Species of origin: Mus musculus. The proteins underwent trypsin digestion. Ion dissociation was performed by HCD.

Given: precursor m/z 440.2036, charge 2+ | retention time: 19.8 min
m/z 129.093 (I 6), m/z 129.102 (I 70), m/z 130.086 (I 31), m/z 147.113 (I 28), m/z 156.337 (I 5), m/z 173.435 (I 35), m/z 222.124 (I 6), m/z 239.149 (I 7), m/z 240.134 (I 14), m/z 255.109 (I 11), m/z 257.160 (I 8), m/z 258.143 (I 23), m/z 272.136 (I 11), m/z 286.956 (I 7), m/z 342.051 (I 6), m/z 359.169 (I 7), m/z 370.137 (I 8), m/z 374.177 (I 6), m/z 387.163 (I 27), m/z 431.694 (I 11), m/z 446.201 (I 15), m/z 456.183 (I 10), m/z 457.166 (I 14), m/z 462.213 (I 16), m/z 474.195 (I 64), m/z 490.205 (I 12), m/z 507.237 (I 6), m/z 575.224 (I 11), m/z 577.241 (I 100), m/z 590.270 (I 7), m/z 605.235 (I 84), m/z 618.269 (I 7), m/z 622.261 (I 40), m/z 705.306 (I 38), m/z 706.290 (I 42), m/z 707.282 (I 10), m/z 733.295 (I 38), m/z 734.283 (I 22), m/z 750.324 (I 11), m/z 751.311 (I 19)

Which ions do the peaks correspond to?
129.102 y1-H2O
130.086 y1-NH3
147.113 y1
255.109 b2-NH3
257.160 y2-H2O
258.143 y2-NH3
272.136 b2
359.169 a3
370.137 b3-NH3
374.177 y6-NH3^2
387.163 b3
431.694 precursor-NH3^2
446.201 a4
456.183 b4-H2O
457.166 b4-NH3
474.195 b4
577.241 a5
605.235 b5
733.295 b6

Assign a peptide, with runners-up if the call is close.
DRDSMQK (firm)

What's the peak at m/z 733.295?
m/z 733.295 is identified as b6, representing the first 6 residues (DRDSMQ), charge 1+.

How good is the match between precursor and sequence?
The m/z should be 440.2031 in theory, so the error is +1.2 ppm.